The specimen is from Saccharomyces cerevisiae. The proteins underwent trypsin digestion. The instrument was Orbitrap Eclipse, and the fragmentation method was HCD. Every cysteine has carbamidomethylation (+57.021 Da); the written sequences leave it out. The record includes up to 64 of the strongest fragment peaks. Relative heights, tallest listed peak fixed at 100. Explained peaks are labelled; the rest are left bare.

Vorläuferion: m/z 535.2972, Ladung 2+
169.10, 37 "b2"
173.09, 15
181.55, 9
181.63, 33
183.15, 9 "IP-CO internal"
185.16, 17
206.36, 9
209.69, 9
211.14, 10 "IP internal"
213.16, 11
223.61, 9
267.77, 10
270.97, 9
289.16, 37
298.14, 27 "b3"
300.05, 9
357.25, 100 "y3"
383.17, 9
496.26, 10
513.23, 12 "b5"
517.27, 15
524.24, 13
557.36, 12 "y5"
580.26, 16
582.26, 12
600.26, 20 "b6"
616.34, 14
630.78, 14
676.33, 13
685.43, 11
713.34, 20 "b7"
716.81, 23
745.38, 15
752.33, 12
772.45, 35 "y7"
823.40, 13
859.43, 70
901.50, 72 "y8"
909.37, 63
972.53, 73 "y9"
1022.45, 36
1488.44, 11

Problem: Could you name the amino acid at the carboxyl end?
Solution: Lysine, written K.

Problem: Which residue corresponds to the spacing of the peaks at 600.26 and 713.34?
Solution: Subtraction gives 113.08, which matches the residue mass of leucine or isoleucine (L/I) (113.08).

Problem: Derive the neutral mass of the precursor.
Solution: The m/z less the proton mass (1.00728), all multiplied by 2, is 1068.580 Da.

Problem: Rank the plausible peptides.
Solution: PAESQSIPIK
Estimated confidence: 99%

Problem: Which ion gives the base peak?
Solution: The peak at m/z 357.25 is the ion y3, which here means the last 3 residues (PIK), charge 1+.

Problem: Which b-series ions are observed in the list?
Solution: b2, b3, b5, b6 and b7.